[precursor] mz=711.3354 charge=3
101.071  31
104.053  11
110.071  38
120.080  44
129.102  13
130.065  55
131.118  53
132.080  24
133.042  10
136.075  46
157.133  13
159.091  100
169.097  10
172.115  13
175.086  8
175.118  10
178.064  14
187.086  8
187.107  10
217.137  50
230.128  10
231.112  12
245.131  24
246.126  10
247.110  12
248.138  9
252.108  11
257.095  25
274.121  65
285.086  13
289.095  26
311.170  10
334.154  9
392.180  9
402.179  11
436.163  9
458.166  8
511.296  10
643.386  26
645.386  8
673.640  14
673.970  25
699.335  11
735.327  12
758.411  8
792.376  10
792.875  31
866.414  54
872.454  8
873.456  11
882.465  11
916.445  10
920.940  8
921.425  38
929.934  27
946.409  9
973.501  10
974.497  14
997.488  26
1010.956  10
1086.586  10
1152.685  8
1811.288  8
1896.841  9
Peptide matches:
1. LC[+57.0215]QFWWDVDELEHNLK | 0.99
Mods: carbamidomethylation on C2
Calculated mass: 2130.9833 Da
Matched intensity: 38%
Bond coverage: 8 of 15
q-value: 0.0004
Measured neutral mass: 2130.984 Da
Interpreted peaks: 511.296 is y4, 882.465 is y7, 997.488 is y8, 699.335 is y11^2, 792.376 is y12^2, 929.934 is y14^2, 673.640 is y15^3, 274.121 is b2, 402.179 is b3, 735.327 is b5, 129.102 is y1-H2O, 920.940 is y14-H2O^2, 246.126 is a2, 436.163 is int(C[+57.0215]QF), 101.071 is immonium Q, 110.071 is immonium H, 120.080 is immonium F, 133.042 is immonium C(cam), 159.091 is immonium W, 673.970 is y15^3+i

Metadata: Taxonomy: Brugia malayi. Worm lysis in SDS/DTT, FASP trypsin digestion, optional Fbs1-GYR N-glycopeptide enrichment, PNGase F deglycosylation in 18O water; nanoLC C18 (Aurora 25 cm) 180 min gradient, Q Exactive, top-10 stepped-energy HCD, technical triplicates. Sample conditions: material: whole worms; time: adult female; treatment: PNGase F deglycosylation in 18O water; extract: total tryptic peptides (no enrichment). Enzyme: trypsin. Acquired on Q Exactive with HCD.